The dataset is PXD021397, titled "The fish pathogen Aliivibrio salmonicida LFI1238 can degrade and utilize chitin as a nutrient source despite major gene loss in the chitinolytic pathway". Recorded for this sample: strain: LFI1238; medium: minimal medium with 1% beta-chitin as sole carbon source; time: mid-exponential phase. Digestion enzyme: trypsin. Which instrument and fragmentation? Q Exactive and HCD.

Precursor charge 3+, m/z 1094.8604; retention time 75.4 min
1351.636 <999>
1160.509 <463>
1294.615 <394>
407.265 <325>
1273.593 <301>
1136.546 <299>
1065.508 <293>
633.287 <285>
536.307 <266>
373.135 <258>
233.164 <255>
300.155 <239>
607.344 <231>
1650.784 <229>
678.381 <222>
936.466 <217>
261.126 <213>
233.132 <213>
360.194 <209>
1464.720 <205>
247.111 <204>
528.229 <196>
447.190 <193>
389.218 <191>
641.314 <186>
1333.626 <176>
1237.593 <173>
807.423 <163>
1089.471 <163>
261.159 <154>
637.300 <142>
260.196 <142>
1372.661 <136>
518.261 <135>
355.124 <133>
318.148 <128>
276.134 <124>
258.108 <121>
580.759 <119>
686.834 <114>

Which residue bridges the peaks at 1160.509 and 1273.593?
gap=113.084; residue=leucine or isoleucine (L/I); residue mass=113.084

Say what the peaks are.
1351.636 y13, 1160.509 b10, 1294.615 y12, 407.265 y3, 1273.593 b11, 1136.546 y10, 1065.508 y9, 633.287 b5, 536.307 y4, 373.135 internal QED, 233.164 a2, 300.155 internal IGE, 607.344 y5, 1650.784 y16, 678.381 y6, 936.466 y8, 261.126 internal M(+15.99)I, 233.132 internal M(+15.99)I-CO, 360.194 internal IVM(+15.99), 1464.720 y14, 247.111 internal VM(+15.99), 528.229 internal PETEA, 447.190 internal M(+15.99)IGE, 389.218 b3, 641.314 internal PETEAI, 1333.626 y13-H2O, 1237.593 y11, 807.423 y7, 1089.471 b9, 261.159 b2, 260.196 y2, 1372.661 b12, 518.261 b4, 355.124 internal QED-H2O, 318.148 internal M(+15.99)IG, 276.134 internal FQ, 258.108 internal QE

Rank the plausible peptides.
LFQEDPETEAIVM(+15.99)IGEIGGTAEEEAAEFIK
Posterior probability: 0.99

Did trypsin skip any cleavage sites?
It has none.

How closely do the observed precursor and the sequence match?
+1.7 ppm, based on a calculated m/z of 1094.8585.

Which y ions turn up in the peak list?
y2, y3, y4, y5, y6, y7, y8, y9, y10, y11, y12, y13, y14 and y16.